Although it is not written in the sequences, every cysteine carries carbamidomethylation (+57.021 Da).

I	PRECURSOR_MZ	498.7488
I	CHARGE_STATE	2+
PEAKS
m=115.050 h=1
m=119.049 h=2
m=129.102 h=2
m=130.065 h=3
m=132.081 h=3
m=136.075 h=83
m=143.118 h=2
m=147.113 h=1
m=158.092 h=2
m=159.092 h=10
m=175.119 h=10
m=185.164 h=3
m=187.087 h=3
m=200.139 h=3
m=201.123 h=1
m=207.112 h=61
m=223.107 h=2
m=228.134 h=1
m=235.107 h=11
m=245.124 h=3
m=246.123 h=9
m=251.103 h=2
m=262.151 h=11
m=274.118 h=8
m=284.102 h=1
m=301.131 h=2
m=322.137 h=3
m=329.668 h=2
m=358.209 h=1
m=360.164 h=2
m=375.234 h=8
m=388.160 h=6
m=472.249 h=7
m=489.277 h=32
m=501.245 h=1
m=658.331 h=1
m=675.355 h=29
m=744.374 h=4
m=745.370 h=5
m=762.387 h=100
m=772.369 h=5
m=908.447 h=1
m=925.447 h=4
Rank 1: AYSWNISR (high, 99%)
PTMs: none; Share of listed intensity explained: 92%; Observed mass: 995.483 Da; Residues whose order the peaks leave open: none
Labelled peaks: imm. Y (136.075); y1-NH3 (158.092); imm. W (159.092); y1 (175.119); internal NI-CO (200.139); internal IS (201.123); a2 (207.112); internal YS-CO (223.107); internal NI (228.134); b2 (235.107); y2-NH3 (245.124); internal SW-CO (246.123); internal YS (251.103); y2 (262.151); internal SW (274.118); internal WN (301.131); b3 (322.137); y5-NH3++ (329.668); y3-NH3 (358.209); y3 (375.234); internal SWN (388.160); y4-NH3 (472.249); y4 (489.277); internal SWNI (501.245); y5-NH3 (658.331); y5 (675.355); y6-H2O (744.374); y6 (762.387); y7 (925.447)

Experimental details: Sample source (organism): Homo sapiens. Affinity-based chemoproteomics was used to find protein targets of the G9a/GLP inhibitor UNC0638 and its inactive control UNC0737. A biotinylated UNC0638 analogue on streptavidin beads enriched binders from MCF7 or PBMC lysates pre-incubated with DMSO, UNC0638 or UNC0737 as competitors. Recorded for this sample: strain: peripheral blood mononuclear cells; material: whole cell lysate; extract: affinity pull-down on immobilised UNC0965 (biotinylated UNC0638). The protein sample was treated with trypsin for digestion. Acquired on Q Exactive. Where isotope peaks gave a fragment's charge, it was converted to its singly charged m/z.